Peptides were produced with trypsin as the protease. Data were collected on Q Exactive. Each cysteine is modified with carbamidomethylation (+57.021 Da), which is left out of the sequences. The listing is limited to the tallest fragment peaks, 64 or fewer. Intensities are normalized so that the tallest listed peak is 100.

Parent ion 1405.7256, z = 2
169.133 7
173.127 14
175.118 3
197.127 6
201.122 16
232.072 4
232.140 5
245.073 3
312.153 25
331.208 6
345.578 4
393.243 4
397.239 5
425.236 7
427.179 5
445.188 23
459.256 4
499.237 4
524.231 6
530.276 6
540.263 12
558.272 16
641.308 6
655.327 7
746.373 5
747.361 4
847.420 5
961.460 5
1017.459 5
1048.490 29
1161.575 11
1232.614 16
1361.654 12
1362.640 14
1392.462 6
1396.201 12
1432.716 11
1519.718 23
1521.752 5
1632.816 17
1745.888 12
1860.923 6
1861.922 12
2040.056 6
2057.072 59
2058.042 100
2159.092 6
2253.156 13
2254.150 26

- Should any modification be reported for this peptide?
  The answer is no.

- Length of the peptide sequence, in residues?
  Residue count: 27.

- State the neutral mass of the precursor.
  Multiplying (m/z − 1.00728) by 2 gives a neutral mass of 2809.437 Da.

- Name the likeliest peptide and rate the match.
  SIEDLPVPVDILSAEALSNTGQTEVGR 99%

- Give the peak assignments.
  1048.490	y10
2254.150	y22 M+1
312.153	b3-H2O
445.188	b4
1519.718	y15
1632.816	y16
1232.614	y12
558.272	b5
201.122	b2
173.127	a2
2253.156	y22
1745.888	y17
1361.654	y13
540.263	b5-H2O
1861.922	y18 M+1
1432.716	y14
1161.575	y11
655.327	b6
425.236	internal-DLPV
169.133	internal-PV-CO
197.127	internal-PV
1860.923	y18
331.208	y3
530.276	a5
746.373	y7
232.140	y2
961.460	y9
847.420	y8
427.179	b4-H2O
245.073	internal-ED
175.118	y1